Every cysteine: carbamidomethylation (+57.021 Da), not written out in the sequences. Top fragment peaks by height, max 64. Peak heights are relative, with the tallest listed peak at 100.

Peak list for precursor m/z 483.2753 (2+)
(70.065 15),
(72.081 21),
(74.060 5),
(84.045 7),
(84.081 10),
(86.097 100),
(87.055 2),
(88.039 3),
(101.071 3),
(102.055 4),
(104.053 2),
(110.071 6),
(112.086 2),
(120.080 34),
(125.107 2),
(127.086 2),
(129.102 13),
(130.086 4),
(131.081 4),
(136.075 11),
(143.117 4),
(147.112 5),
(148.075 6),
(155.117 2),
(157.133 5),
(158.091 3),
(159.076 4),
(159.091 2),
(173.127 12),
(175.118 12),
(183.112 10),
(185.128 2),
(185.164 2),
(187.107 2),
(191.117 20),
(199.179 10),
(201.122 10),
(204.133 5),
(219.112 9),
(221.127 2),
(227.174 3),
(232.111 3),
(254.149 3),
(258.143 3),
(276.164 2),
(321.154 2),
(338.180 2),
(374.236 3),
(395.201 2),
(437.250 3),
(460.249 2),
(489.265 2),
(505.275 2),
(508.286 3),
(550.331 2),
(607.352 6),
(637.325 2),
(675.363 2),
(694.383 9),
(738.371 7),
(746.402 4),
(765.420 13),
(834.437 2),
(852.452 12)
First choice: LSASGLVYR
Est. probability: 99%
Elemental formula: C43H72N12O13
Precursor mass error: +1.9 ppm
Explained intensity: 52%
Bond coverage: 8 of 8
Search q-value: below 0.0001
From protein: Uncharacterized protein (PTTT1_LOCUS27554, A0A8J9SAZ8)
Organism: Phaeodactylum tricornutum
Measured neutral mass: 964.536 Da
Peak assignments: 175.118 is y1 | 338.180 is y2 | 437.250 is y3 | 550.331 is y4 | 607.352 is y5 | 694.383 is y6 | 765.420 is y7 | 852.452 is y8 | 201.122 is b2 | 158.091 is y1-NH3 | 321.154 is y2-NH3 | 834.437 is y8-H2O | 183.112 is b2-H2O | 254.149 is b3-H2O | 173.127 is a2 | 131.081 is SA-CO internal | 159.076 is SA internal | 258.143 is SGL internal | 72.081 is immonium V | 86.097 is immonium L/I | 112.086 is immonium R-NH3 | 136.075 is immonium Y

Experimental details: Organism: Phaeodactylum tricornutum. Cells grown in Mf medium, then 3 days iron-deficient ± 1 µM Ga(III)-DFCH; sonication with digitonin, acetone precipitation, trypsin digestion, ZipTip desalting; nanoLC C18 50 cm, 2 h gradient, Q Exactive Plus, HCD Top20 DDA. The digesting enzyme was trypsin. The measurements were made on Q Exactive Plus.